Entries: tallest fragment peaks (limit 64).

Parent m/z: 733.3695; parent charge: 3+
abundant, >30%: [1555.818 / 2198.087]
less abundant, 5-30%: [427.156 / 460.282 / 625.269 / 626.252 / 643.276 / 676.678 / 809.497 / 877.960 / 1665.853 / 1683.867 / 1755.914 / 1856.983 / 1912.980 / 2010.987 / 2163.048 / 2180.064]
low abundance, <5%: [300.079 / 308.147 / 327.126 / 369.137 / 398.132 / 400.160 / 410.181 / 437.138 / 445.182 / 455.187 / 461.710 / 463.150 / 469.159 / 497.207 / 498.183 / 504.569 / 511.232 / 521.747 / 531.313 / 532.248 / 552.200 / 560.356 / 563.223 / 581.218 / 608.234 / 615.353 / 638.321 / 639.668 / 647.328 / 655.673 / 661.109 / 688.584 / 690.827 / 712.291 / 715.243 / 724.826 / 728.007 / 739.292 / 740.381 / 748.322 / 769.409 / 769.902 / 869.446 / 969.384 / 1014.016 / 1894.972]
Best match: GNNGTAQPNDSSFVHLVTALR
ID confidence: very likely
Modifications: none | Calculated monoisotopic mass: 2197.0876 Da | Error: -0.4 ppm | Intensity explained: 62% | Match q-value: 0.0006 | Observed mass: 2197.087 Da | Termini: one end was not made by the enzyme
Fragment matches: {"460.282": "y4+", "809.497": "y7+", "615.353": "y11++", "1555.818": "y14+", "1683.867": "y15+", "877.960": "y16++", "1912.980": "y18+", "1014.016": "y19++", "643.276": "b7+", "769.409": "y14-H2O++", "769.902": "y14-NH3++", "1665.853": "y15-H2O+", "869.446": "y16-NH3++", "1894.972": "y18-H2O+", "427.156": "b5-NH3+", "497.207": "b6-H2O+", "625.269": "b7-H2O+", "626.252": "b7-NH3+", "2198.087": "precursor+", "327.126": "int. PND", "455.187": "int. QPND"}

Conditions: Digestion protease: trypsin. Run on timsTOF Pro, fragmented with CID.